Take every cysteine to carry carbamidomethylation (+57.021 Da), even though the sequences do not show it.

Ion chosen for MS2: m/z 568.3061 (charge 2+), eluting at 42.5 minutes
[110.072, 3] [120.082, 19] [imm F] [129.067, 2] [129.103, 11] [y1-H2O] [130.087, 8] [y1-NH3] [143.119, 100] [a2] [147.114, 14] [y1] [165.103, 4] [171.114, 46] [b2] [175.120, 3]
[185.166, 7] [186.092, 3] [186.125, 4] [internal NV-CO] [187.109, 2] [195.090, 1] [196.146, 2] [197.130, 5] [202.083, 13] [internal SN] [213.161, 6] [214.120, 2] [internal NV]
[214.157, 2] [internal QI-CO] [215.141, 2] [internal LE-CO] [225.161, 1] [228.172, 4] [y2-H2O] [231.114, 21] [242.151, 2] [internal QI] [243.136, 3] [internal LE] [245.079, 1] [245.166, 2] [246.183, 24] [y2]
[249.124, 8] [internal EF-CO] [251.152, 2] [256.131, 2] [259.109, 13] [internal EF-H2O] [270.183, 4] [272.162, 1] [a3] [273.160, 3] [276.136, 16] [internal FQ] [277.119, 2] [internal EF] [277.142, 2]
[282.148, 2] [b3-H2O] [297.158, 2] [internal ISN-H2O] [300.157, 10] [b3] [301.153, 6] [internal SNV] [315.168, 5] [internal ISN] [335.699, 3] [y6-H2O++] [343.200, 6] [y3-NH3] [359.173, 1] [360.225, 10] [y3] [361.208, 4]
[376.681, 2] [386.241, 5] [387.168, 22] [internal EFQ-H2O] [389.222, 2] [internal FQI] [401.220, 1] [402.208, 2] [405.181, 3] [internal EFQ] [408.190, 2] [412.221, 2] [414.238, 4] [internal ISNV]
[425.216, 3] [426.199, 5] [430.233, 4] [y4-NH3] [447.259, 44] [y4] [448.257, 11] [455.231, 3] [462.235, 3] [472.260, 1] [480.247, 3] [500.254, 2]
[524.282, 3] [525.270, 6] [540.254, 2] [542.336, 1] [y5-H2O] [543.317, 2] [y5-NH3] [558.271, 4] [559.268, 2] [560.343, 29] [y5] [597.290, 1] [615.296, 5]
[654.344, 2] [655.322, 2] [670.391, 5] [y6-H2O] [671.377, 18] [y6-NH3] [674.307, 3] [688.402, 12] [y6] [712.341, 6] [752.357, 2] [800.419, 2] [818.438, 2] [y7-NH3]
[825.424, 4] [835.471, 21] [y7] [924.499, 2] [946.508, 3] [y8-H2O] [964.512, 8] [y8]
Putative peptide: GLEFQISNVK at M+1 [90%]
Monoisotopic mass: 1133.6081 Da
Share of listed intensity explained: 75%
Backbone bonds with an ion: 8 of 9
Species: Homo sapiens
Precursor neutral mass: 1134.598 Da (M+1 peak)
Order taken from the database: G1-L2

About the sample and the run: Sample source (organism): Homo sapiens. Digest: trypsin. For these spectra the fragmentation method was HCD.